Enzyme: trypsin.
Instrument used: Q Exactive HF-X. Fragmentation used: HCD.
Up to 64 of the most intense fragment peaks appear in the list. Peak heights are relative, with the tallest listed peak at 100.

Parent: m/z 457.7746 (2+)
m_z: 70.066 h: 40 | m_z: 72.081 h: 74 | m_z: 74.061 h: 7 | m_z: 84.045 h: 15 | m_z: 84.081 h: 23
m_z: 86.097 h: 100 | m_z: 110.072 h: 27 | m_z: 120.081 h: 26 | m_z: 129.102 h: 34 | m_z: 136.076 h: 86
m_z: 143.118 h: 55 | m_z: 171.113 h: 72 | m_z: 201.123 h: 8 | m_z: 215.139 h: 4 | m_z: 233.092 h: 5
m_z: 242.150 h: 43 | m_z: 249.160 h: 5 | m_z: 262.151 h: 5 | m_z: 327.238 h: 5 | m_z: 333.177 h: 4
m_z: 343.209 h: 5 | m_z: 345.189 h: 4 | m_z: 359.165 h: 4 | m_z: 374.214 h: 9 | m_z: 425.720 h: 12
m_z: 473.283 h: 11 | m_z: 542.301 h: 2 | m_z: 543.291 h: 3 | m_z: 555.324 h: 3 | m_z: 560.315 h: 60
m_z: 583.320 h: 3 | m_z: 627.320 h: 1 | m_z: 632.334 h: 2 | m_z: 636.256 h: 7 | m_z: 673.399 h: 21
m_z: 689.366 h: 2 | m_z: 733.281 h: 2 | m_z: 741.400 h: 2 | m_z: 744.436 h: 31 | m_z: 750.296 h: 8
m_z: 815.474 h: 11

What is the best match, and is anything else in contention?
VAAISVAQR 99%

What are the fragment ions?
ion	m/z
immonium V	72.081
immonium Q-NH3	84.045
immonium L/I	86.097
a2	143.118
b2	171.113
int(IS)	201.123
b3	242.150
y3	374.214
y4	473.283
y5-H2O	542.301
y5-NH3	543.291
y5	560.315
y6	673.399
y7	744.436
y8	815.474

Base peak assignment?
The m/z 86.097 peak is immonium L/I, meaning the immonium ion of leucine or isoleucine.